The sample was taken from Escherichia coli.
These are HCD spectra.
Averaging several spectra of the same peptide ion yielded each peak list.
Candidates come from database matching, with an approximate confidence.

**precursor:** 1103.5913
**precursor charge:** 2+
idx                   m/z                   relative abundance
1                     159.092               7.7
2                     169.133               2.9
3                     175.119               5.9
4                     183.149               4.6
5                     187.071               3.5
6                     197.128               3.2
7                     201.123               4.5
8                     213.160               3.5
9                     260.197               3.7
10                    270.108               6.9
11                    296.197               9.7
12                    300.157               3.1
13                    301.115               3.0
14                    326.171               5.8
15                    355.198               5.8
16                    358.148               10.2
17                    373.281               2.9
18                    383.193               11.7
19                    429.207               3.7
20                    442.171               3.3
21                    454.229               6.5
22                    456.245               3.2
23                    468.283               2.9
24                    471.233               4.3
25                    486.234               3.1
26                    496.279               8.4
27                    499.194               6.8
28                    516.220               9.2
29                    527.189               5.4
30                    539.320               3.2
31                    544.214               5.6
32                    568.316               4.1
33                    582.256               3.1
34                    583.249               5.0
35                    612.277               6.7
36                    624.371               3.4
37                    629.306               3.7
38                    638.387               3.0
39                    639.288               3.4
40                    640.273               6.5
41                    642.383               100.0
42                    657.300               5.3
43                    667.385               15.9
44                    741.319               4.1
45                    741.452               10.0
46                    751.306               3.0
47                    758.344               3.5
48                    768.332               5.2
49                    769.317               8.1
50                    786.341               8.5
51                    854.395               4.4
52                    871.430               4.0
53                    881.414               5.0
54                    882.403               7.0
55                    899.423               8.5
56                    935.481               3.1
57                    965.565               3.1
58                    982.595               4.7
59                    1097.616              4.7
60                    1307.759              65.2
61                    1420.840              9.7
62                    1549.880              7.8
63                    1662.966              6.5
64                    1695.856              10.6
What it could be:
- GENGWLEIPIDQLVPGDIIK (prob. 0.99)
Modifications: none; Matched intensity: 78%; Cleavages seen: 12 of 19
Assigned peaks: 159.092: immonium W, 169.133: internal VP-CO, 187.071: b2, 197.128: internal VP, 213.160: internal LV, 260.197: y2, 270.108: internal PGD, 301.115: b3, 326.171: internal PID, 358.148: internal NGW, 373.281: y3, 383.193: internal PGDI, 429.207: internal WLE, 454.229: internal PIDQ, 456.245: internal DQLV, 471.233: internal NGWL, 486.234: internal GWLE, 496.279: internal PGDII, 516.220: a5, 527.189: b5-NH3, 544.214: b5, 624.371: y6-H2O, 629.306: a6, 639.288: b6-H2O, 640.273: b6-NH3, 642.383: y6, 657.300: b6, 741.452: y7, 758.344: a7, 768.332: b7-H2O, 769.317: b7-NH3, 786.341: b7, 871.430: a8, 881.414: b8-H2O, 882.403: b8-NH3, 899.423: b8, 965.565: y9-NH3, 982.595: y9, 1097.616: y10, 1307.759: y12, 1420.840: y13, 1549.880: y14, 1662.966: y15